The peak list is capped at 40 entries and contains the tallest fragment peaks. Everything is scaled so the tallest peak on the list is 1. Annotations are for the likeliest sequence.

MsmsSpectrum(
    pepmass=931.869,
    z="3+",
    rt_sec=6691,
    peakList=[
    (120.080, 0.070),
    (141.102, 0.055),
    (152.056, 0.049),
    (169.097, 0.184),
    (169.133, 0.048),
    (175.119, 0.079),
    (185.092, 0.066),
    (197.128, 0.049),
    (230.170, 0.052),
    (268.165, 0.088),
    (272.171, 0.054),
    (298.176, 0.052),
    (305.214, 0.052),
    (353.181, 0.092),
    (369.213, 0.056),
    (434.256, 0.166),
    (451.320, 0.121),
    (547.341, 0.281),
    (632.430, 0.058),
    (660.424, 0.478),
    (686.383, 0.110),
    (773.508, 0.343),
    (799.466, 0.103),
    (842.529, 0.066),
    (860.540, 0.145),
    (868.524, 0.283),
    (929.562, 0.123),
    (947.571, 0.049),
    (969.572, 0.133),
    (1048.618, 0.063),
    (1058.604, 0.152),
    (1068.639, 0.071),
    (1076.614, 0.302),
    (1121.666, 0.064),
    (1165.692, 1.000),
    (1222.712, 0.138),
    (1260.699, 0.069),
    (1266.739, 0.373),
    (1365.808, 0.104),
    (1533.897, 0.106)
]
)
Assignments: y1 175.119, y2 272.171, y8 868.524, y9 969.572, y10 1068.639, y11 1165.692, y12 1266.739, y13 1365.808, y15 1533.897, b1 434.256, b2 547.341, b3 660.424, b4 773.508, b5 860.540, b6 947.571, b7 1076.614, b9 1260.699, b5-H2O 842.529, b6-H2O 929.562, b7-H2O 1058.604, a3 632.430, a7 1048.618, int(PA-CO) 141.102, int(PA) 169.097, int(PV-CO) 169.133, int(PS) 185.092, int(PV) 197.128, int(PAV) 268.165, int(VTP) 298.176, int(PSPA) 353.181, int(PAVT) 369.213, tag ion 305.214
Rank 1: (+304.21)-ELILSSEPSPAVTPVTPTTLIAPR (confident)
Monoisotopic mass: 2792.5860 Da | Intensity explained: 88% | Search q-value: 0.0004 | Protein match: Sorting nexin-2 (Snx2, Q9CWK8) | Protein positions: 89-112

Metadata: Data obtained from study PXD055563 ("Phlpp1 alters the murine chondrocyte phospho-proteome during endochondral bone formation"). Sample from Mus musculus. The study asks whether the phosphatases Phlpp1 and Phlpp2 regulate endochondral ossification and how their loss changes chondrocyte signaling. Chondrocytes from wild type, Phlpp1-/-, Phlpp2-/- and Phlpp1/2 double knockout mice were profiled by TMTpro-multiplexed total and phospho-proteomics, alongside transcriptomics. Recorded for this sample: material: chondrocytes; extract: phosphopeptide enriched (Fe-NTA); fraction: 07. Enzyme: trypsin. The mass spectrometer used for acquisition was Orbitrap Fusion Lumos.